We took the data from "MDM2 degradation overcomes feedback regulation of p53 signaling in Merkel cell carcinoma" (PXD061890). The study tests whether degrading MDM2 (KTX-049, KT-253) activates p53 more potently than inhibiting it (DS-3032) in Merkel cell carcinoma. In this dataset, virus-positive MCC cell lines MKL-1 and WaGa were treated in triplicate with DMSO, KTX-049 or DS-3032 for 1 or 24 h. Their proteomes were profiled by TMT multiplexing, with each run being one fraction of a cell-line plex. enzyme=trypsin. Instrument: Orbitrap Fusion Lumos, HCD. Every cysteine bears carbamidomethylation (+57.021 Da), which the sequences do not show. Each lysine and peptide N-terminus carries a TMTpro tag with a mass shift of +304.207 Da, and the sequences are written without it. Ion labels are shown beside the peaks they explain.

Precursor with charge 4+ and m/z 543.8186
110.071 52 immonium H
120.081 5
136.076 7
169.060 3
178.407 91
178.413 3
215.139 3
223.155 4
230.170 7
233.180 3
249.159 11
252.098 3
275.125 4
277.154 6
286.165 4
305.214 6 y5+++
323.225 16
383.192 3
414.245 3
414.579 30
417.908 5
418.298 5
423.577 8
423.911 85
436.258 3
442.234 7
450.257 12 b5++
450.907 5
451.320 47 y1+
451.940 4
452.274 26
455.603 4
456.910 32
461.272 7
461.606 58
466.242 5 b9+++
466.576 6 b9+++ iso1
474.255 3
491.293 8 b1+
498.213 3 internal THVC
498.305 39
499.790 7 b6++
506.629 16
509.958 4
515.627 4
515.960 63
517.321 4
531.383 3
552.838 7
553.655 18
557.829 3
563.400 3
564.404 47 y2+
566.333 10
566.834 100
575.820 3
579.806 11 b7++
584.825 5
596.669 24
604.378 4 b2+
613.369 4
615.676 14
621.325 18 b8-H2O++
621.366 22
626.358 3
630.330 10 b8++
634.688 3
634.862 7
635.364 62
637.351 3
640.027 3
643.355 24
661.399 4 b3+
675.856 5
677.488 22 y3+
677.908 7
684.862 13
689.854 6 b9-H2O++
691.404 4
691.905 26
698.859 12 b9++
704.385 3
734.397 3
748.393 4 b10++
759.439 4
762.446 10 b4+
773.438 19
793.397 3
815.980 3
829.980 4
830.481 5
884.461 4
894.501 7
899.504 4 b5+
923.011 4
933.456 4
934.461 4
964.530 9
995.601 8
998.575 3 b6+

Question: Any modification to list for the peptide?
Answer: No, nothing to report.

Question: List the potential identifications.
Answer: WLGTHVCTHVILK, near certain, 99%

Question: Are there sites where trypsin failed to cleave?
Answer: Missed cleavages: none.

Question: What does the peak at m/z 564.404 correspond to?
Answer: mz=564.404; ion=y2+; description=the last 2 residues (LK), charge 1+

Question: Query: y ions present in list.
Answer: y1, y2, y3 and y5.